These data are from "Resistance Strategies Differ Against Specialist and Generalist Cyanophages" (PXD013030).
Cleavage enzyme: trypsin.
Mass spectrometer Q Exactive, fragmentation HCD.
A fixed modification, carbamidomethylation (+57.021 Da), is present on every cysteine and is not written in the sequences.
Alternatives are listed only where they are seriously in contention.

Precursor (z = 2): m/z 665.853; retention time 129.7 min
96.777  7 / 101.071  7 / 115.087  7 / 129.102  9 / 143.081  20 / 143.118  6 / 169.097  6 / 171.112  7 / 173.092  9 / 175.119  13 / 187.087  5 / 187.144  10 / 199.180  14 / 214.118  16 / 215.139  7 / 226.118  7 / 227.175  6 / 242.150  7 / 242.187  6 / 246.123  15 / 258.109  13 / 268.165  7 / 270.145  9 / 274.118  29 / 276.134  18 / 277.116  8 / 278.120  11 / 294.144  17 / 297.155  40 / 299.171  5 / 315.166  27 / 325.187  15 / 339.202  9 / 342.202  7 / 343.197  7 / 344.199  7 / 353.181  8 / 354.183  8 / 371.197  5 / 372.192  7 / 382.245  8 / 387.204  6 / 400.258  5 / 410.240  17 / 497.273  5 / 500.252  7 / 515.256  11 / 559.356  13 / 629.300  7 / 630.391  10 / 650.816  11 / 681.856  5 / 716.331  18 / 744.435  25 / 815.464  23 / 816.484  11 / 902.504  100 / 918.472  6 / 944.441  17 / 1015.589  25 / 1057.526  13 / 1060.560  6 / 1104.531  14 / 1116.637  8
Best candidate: LLDAGWDGLKDK (strong)
Molecular formula: C60H95N15O19
Monoisotopic mass: 1329.6929 Da
Matched intensity: 7%
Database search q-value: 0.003
Residues whose order the peaks leave open: G5-K12
Assignments: 129.102 y1-H2O; 199.180 a2; 227.175 b2; 342.202 b3; 918.472 y8; 1104.531 y10
Likely interfering peptide: AAATISANASAIIR/2 at m/z 665.37, with 143.081 b2; 175.119 y1; 214.118 b3; 315.166 b4; 559.356 y5; 630.391 y6; 744.435 y7; 902.504 y9; 1015.589 y10; 1116.637 y11